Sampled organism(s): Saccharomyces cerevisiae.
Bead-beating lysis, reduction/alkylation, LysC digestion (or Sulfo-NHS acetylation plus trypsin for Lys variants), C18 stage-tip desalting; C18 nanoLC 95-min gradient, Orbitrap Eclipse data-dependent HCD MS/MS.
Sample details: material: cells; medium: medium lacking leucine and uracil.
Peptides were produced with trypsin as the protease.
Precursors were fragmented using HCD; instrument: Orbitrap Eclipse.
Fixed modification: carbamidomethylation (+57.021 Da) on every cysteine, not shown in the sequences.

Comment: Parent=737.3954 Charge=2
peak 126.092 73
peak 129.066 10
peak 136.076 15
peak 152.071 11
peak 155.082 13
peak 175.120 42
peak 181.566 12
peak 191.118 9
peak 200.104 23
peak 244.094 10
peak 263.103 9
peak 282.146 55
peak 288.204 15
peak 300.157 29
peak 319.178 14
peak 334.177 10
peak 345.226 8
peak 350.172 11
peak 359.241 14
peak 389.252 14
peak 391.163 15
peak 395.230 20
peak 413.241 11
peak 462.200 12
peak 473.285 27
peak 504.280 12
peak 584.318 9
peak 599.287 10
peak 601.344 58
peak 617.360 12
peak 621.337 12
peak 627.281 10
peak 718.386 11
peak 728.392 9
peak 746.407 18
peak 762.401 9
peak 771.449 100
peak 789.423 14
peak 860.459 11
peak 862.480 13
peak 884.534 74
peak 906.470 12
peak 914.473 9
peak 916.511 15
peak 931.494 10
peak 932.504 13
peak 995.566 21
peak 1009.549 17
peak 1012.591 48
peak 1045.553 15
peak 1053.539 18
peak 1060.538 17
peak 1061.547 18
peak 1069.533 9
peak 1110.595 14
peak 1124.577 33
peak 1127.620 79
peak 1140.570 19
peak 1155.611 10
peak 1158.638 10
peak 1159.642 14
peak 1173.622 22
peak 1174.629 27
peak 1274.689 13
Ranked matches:
1) AGAFDQLK(ac)QNAIR - 99%
Mods: acetylation on K8 | Theoretical neutral mass: 1472.7736 Da | Precursor error: +1.8 ppm | Intensity explained: 51% | Bonds covered: 11 of 12 | Protein match: Signal recognition particle subunit SRP54 (SRP54, P20424) | Residues: 150-162 | Measured neutral mass: 1472.776 Da | Stretches of unproven order: A1-G2
Identified fragments:
peak 126.092 73 "Imm-K(ac)-NH3"
peak 129.066 10 "b2"
peak 136.076 15 "?"
peak 152.071 11 "?"
peak 155.082 13 "?"
peak 175.120 42 "y1"
peak 181.566 12 "?"
peak 191.118 9 "?"
peak 200.104 23 "b3"
peak 244.094 10 "internal DQ"
peak 263.103 9 "internal FD"
peak 282.146 55 "?"
peak 288.204 15 "y2"
peak 300.157 29 "?"
peak 319.178 14 "?"
peak 334.177 10 "?"
peak 345.226 8 "?"
peak 350.172 11 "?"
peak 359.241 14 "y3"
peak 389.252 14 "?"
peak 391.163 15 "internal FDQ"
peak 395.230 20 "?"
peak 413.241 11 "?"
peak 462.200 12 "b5"
peak 473.285 27 "y4"
peak 504.280 12 "?"
peak 584.318 9 "y5-NH3"
peak 599.287 10 "?"
peak 601.344 58 "y5"
peak 617.360 12 "?"
peak 621.337 12 "?"
peak 627.281 10 "?"
peak 718.386 11 "?"
peak 728.392 9 "parent-H2O^2"
peak 746.407 18 "?"
peak 762.401 9 "?"
peak 771.449 100 "y6"
peak 789.423 14 "?"
peak 860.459 11 "?"
peak 862.480 13 "?"
peak 884.534 74 "y7"
peak 906.470 12 "?"
peak 914.473 9 "?"
peak 916.511 15 "?"
peak 931.494 10 "?"
peak 932.504 13 "?"
peak 995.566 21 "y8-NH3"
peak 1009.549 17 "?"
peak 1012.591 48 "y8"
peak 1045.553 15 "?"
peak 1053.539 18 "?"
peak 1060.538 17 "?"
peak 1061.547 18 "?"
peak 1069.533 9 "?"
peak 1110.595 14 "y9-NH3"
peak 1124.577 33 "?"
peak 1127.620 79 "y9"
peak 1140.570 19 "?"
peak 1155.611 10 "?"
peak 1158.638 10 "?"
peak 1159.642 14 "?"
peak 1173.622 22 "?"
peak 1174.629 27 "?"
peak 1274.689 13 "y10"